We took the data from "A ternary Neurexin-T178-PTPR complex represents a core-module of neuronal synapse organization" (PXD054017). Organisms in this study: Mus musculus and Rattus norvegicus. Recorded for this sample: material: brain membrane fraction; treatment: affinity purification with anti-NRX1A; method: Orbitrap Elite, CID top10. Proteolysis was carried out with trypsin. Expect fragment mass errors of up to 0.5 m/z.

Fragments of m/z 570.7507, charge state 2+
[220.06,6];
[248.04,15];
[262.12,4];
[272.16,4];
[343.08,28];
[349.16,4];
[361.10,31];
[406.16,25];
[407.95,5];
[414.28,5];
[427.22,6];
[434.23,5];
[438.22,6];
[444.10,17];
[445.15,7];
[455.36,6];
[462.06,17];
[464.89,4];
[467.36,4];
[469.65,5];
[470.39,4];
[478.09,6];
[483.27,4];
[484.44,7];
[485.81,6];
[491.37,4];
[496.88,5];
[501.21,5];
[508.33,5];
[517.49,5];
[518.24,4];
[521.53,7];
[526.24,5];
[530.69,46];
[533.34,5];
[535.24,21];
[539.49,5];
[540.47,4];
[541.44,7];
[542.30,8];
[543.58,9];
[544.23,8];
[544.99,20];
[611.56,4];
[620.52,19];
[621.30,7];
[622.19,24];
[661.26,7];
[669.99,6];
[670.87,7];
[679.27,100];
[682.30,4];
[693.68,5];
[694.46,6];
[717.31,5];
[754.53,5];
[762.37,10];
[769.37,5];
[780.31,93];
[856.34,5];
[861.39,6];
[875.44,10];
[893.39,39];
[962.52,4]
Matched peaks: 679.27 is y7, 780.31 is y8, 893.39 is y9, 361.10 is b3, 343.08 is b3-18, 406.16 is y4, 622.19 is y6, 535.24 is y5, 444.10 is b4-18, 462.06 is b4, 248.04 is b2, 762.37 is y8-18, 875.44 is y9-18, 661.26 is y7-18, 220.06 is a2, 861.39 is b9-18, 501.21 is b5-18, 434.23 is a4, 717.31 is b7-18, 262.12 is y2, 349.16 is y3
First choice: C(cam)SLTGSEGSSR
Probability: 99%
Formula: C42H73N15O20S | Monoisotopic mass: 1139.4877 Da | Explained intensity: 61% | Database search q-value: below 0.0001 | Residues whose order the peaks leave open: C1-S2, S10-R11